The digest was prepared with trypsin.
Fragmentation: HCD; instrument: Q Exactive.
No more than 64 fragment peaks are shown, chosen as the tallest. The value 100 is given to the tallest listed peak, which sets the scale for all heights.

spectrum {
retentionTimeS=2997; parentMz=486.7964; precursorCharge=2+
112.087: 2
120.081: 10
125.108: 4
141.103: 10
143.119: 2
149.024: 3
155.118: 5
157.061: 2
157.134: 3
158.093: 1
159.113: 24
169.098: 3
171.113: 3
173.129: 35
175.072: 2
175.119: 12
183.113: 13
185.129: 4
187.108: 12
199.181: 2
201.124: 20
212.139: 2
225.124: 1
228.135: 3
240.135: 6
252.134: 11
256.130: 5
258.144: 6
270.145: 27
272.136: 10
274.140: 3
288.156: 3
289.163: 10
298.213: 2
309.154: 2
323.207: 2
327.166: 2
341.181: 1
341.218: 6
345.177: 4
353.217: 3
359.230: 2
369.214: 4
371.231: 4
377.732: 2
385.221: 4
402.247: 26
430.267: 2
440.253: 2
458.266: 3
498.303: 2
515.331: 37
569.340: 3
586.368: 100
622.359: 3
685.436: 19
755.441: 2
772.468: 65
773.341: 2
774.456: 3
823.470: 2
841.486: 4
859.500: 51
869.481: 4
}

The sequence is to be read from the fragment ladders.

The precursor is at m/z 486.7964, its charge is 2+, and its neutral mass is 971.578 Da.

y ions in order from the C-terminus, measured from water plus a proton (19.018):
y1 175.119: +156.101 = R
y2 289.163: +114.044 = N
y3 402.247: +113.084 = L/I
y4 515.331: +113.084 = L/I
y5 586.368: +71.037 = A
y6 685.436: +99.068 = V
y7 772.468: +87.032 = S
y8 859.500: +87.032 = S
Final y -> MH+: 113.09 = L/I

Start at 1.007 (a proton) and follow the b series from the N-terminus:
b2 201.124: +200.117 = a gap that could be L/I + S, or T + V
b3 288.156: +87.032 = S
b5 458.266: +170.110 = a gap that could be A + V, or G + L/I

Match = LSSVALINR, mass (calc.) = 971.576 Da. The ladders do not distinguish L from I.

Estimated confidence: 0.99
Fragment assignments: {"112.087": "Imm-R-NH3", "143.119": "internal VA-CO", "157.061": "internal SS-H2O", "157.134": "internal AL-CO", "158.093": "y1-NH3", "159.113": "internal SV-CO", "169.098": "internal SV-H2O", "171.113": "internal VA", "173.129": "a2", "175.072": "internal SS", "175.119": "y1", "183.113": "b2-H2O", "185.129": "internal AL", "187.108": "internal SV", "201.124": "b2", "228.135": "internal IN", "240.135": "internal SVA-H2O", "256.130": "internal SSV-H2O", "258.144": "internal SVA", "270.145": "b3-H2O", "272.136": "y2-NH3", "274.140": "internal SSV", "288.156": "b3", "289.163": "y2", "298.213": "internal ALI", "341.218": "internal LIN", "345.177": "internal SSVA", "369.214": "b4-H2O", "371.231": "internal SVAL", "377.732": "y7-H2O(2+)", "385.221": "y3-NH3", "402.247": "y3", "430.267": "a5", "440.253": "b5-H2O", "458.266": "b5", "498.303": "y4-NH3", "515.331": "y4", "569.340": "y5-NH3", "586.368": "y5", "685.436": "y6", "755.441": "y7-NH3", "772.468": "y7", "841.486": "y8-H2O", "859.500": "y8"}